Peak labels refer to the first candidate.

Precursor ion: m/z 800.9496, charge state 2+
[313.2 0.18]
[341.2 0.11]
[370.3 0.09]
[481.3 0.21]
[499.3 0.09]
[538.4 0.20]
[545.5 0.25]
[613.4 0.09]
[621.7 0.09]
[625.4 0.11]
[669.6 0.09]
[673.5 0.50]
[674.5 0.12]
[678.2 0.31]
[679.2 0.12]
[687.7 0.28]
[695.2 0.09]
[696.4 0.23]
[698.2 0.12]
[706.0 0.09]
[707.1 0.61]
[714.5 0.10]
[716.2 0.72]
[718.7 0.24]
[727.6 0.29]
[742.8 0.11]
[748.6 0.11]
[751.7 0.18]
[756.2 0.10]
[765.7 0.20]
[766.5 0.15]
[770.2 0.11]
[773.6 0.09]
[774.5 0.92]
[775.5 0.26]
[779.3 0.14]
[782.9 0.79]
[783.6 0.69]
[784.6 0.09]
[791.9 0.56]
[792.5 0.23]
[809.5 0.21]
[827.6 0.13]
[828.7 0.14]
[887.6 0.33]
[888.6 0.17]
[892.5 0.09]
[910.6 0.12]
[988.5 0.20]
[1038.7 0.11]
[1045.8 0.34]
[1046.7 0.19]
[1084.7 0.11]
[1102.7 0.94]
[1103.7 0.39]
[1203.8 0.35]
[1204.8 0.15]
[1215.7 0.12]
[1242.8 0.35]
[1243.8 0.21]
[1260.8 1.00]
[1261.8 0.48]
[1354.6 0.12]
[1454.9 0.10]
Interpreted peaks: 545.5 y5, 673.5 y7 +GA, 774.5 y8 +T, 887.6 y9 +I, 988.5 y10 +T, 1045.8 y11 +G, 1102.7 y12 +G, 1203.8 y13 +T, 1260.8 y14 +G, 687.7 y15++ +I, 716.2 y16++ +G, 751.7 y17++ +A, 341.2 b4, 499.3 b6 +GT, 613.4 b8 +GG, 714.5 b9 +T, 827.6 b10 +I, 1242.8 b15, 1454.9 b17 +VL, 1084.7 y12-H2O, 481.3 b6-H2O, 538.4 b7-H2O, 696.4 b9-H2O, 809.5 b10-H2O, 910.6 b11-H2O, 1038.7 b13-H2O, 313.2 a4, 370.3 a5, 791.9 precursor-H2O++, 674.5 y7 13C, 775.5 y8 13C, 888.6 y9 13C, 1046.7 y11 13C, 1103.7 y12 13C, 1204.8 y13 13C, 1261.8 y14 13C
First choice: VAGIGTGGTITGAGEVLK
Assignment confidence: 99%
Formula: C69H121N19O24
Calculated monoisotopic mass: 1599.8832 Da
Precursor error: +0.9 ppm
Matched intensity: 66%
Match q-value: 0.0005
Source protein: Cysteine synthase (cysK, P37887)
Position in protein: 175-192
Protein's organism: Bacillus subtilis
Specificity: one end was not made by the enzyme

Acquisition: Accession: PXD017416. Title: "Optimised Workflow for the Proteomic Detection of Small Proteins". The sample is from Bacillus subtilis subsp. subtilis str. 168. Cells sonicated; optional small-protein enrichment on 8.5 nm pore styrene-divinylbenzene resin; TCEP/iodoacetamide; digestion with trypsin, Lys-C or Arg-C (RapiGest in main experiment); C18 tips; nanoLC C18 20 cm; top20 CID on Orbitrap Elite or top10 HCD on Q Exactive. Recorded for this sample: strain: 168 trp+; material: cells (intracellular proteins); extract: Lys-C digest; method: LTQ Orbitrap Elite, CID. Proteolysis was carried out with trypsin. Fragmentation = CID. Expect fragment mass errors of up to 0.5 m/z.